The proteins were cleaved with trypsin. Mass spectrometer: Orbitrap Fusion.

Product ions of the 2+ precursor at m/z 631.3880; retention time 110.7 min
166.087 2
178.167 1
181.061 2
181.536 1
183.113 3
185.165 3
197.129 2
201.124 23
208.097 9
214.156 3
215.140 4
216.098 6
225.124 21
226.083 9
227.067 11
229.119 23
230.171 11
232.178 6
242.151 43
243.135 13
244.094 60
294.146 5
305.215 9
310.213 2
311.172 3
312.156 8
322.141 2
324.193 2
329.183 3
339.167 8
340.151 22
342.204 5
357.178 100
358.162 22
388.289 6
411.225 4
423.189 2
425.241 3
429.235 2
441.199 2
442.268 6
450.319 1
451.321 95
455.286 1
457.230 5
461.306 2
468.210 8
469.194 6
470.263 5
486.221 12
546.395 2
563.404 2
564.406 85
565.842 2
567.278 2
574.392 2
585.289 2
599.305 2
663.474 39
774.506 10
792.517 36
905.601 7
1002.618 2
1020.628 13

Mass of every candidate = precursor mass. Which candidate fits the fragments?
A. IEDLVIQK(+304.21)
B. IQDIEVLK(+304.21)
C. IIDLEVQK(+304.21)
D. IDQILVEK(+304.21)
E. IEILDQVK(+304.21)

The answer is B.

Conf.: very strong, 99%
Explained peaks:
* 451.321 = y1 +K(+304.21)
* 564.406 = y2 +L
* 663.474 = y3 +V
* 792.517 = y4 +E
* 905.601 = y5 +I
* 1020.628 = y6 +D
* 242.151 = b2 +IQ
* 357.178 = b3 +D
* 470.263 = b4 +I
* 599.305 = b5 +E
* 546.395 = y2-H2O
* 774.506 = y4-H2O
* 1002.618 = y6-H2O
* 565.842 = y7-H2O++
* 225.124 = b2-NH3
* 339.167 = b3-H2O
* 340.151 = b3-NH3
* 214.156 = a2
* 329.183 = a3
* 442.268 = a4
* 201.124 = internal DI-CO
* 215.140 = internal IE-CO
* 216.098 = internal QD-CO
* 229.119 = internal DI
* 243.135 = internal IE
* 244.094 = internal QD
* 324.193 = internal IEV-H2O
* 342.204 = internal IEV
* 358.162 = internal DIE
* 455.286 = internal IEVL
* 457.230 = internal DIEV
* 486.221 = internal QDIE
* 305.215 = cleaved tag